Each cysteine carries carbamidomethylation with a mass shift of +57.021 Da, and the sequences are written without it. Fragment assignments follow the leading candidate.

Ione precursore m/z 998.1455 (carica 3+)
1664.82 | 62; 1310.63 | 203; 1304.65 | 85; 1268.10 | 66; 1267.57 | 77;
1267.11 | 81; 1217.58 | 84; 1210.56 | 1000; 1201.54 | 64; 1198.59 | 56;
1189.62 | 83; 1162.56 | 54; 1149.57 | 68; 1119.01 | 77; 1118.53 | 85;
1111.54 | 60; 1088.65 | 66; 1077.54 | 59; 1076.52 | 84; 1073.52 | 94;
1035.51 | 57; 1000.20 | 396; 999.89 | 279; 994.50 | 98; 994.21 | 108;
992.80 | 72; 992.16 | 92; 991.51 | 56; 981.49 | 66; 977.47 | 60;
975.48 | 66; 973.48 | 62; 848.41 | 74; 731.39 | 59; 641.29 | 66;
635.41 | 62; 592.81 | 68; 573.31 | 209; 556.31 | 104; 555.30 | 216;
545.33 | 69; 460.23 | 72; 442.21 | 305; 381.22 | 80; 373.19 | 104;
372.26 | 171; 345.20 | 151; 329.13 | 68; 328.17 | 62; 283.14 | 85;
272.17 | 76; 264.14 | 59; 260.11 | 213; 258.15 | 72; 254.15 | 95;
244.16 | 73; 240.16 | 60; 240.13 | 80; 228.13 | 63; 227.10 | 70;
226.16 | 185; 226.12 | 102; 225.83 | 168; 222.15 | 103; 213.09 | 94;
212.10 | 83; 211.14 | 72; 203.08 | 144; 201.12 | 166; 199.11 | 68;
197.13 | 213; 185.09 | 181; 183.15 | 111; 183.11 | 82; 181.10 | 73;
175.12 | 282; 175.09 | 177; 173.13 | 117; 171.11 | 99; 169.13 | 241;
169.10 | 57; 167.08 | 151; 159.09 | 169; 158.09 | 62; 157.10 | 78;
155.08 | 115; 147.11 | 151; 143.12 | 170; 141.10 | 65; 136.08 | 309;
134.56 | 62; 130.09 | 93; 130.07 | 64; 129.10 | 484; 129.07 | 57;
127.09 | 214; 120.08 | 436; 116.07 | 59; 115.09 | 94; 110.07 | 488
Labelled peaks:
147.11: y1
372.26: y3
731.39: y6
975.48: y8
1076.52: y9
1189.62: y10
1304.65: y11
1664.82: y14
1118.53: y19++
1210.56: y21++
1267.11: y22++
1310.63: y23++
203.08: b2
260.11: b3
373.19: b4
460.23: b5
573.31: b6
129.10: y1-H2O
130.09: y1-NH3
1201.54: y21-H2O++
442.21: b5-H2O
555.30: b6-H2O
175.09: a2
345.20: a4
992.16: parent-H2O+++
240.13: GIS-H2O internal
258.15: GIS internal
328.17: PVM internal
381.22: PSPV internal
120.08: immonium F
Peptide: AMGISIPSPVMEN(+0.98)NFVDLTEDTEEPKK, leaning, 70%; or AMGISIPSPVMENN(+0.98)FVDLTEDTEEPKK, doubtful, 25%
Precursor neutral mass: 2991.415 Da

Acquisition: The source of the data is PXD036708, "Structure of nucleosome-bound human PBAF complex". The sample is from Homo sapiens. Digestion: trypsin. The measurements used Q Exactive as the mass spectrometer and HCD for fragmentation.